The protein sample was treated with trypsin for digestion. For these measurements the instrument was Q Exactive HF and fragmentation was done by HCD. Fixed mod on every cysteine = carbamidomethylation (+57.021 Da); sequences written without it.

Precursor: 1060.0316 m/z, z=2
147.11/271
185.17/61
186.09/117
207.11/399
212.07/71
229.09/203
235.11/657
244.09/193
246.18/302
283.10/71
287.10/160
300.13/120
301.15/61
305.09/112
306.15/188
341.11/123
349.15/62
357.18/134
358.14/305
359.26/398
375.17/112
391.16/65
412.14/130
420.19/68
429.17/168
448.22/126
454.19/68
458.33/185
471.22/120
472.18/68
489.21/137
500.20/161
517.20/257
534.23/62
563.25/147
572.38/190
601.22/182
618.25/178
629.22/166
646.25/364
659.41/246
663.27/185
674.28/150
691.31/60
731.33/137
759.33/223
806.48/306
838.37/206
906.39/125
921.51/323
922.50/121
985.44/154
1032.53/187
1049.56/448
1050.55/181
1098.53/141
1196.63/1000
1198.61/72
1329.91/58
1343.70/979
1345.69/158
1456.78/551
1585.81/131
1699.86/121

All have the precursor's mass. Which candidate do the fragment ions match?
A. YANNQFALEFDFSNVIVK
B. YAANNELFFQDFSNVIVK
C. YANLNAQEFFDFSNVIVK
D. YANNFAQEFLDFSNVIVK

B fits best.

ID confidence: 0.99
Assigned peaks:
147.11 y1
246.18 y2
359.26 y3
458.33 y4
572.38 y5
659.41 y6
806.48 y7
921.51 y8
1049.56 y9
1196.63 y10
1343.70 y11
1456.78 y12
1585.81 y13
1699.86 y14
235.11 b2
306.15 b3
420.19 b4
534.23 b5
663.27 b6
1032.53 y9-NH3
517.20 b5-NH3
646.25 b6-NH3
759.33 b7-NH3
906.39 b8-NH3
207.11 a2
186.09 internal-AN
229.09 internal-NN
244.09 internal-NE
300.13 internal-ANN
301.15 internal-SNV
349.15 internal-FSN
357.18 internal-NEL
358.14 internal-NNE
429.17 internal-ANNE
448.22 internal-FSNV
471.22 internal-NNEL